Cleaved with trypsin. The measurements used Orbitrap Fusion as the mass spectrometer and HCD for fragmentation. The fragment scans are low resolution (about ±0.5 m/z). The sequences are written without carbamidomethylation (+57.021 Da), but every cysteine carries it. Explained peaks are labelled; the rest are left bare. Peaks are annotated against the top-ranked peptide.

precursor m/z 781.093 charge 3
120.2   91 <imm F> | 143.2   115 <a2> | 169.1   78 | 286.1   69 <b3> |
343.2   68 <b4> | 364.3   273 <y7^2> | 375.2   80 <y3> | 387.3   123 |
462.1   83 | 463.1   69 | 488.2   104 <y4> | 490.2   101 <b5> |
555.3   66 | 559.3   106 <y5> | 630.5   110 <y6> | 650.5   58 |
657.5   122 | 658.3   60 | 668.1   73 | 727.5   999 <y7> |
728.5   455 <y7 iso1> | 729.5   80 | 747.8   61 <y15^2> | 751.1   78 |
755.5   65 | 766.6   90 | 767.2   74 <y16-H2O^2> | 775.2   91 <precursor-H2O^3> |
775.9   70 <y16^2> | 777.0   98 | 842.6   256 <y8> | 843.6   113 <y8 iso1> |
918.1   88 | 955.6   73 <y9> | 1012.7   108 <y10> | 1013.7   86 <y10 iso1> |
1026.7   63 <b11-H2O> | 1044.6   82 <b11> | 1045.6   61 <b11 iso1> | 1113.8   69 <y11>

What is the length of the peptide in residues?
Peptide length = 24 residues.

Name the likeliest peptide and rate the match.
1. GLDGFGPFGPVIATGLDPAALTVR: 99%